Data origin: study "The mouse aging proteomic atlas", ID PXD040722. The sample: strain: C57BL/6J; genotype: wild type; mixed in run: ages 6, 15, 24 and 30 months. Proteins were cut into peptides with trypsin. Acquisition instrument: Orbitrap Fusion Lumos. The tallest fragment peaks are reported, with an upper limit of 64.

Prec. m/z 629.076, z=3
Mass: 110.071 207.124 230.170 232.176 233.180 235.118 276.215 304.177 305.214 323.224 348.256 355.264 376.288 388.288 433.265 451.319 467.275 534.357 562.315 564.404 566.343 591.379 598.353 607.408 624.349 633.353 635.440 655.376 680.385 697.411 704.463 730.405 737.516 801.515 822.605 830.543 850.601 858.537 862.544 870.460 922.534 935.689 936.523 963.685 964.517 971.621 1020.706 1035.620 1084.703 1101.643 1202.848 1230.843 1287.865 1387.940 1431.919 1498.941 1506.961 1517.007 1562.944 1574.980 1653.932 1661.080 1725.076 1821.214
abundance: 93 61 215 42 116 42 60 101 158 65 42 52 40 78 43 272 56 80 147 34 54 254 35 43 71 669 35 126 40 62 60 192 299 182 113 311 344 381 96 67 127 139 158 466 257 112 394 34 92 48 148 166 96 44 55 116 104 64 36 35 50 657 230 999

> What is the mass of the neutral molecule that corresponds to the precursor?
1884.206 Da, where the mass equals 3 times (m/z − 1.00728).

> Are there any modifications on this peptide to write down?
Yes. To report: a TMTpro tag on the N-terminus, a TMTpro tag on K1, oxidation on M8 and a TMTpro tag on K9.

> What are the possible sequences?
[TMTpro]-K[TMTpro]LLGPLGM[Oxidation]K[TMTpro]
P(correct): 0.99

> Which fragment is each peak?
[(451.32, "y1"), (598.35, "y2"), (655.38, "y3"), (433.27, "y5(2+)"), (922.53, "y6"), (1035.62, "y7"), (737.52, "b1"), (850.60, "b2"), (963.69, "b3"), (1020.71, "b4"), (1230.84, "b6"), (1287.87, "b7"), (534.36, "y2-64"), (591.38, "y3-64"), (704.46, "y4-64"), (801.52, "y5-64"), (858.54, "y6-64"), (971.62, "y7-64"), (1084.70, "y8-64"), (566.34, "y8-17(2+)"), (607.41, "b6-17(2+)"), (822.61, "a2"), (935.69, "a3"), (1202.85, "a6"), (305.21, "intact tag")]

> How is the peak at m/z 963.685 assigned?
The peak at m/z 963.685 is assigned to b3, which represents the first 3 residues (KLL), charge 1+.

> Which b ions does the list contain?
b1, b2, b3, b4, b6 and b7.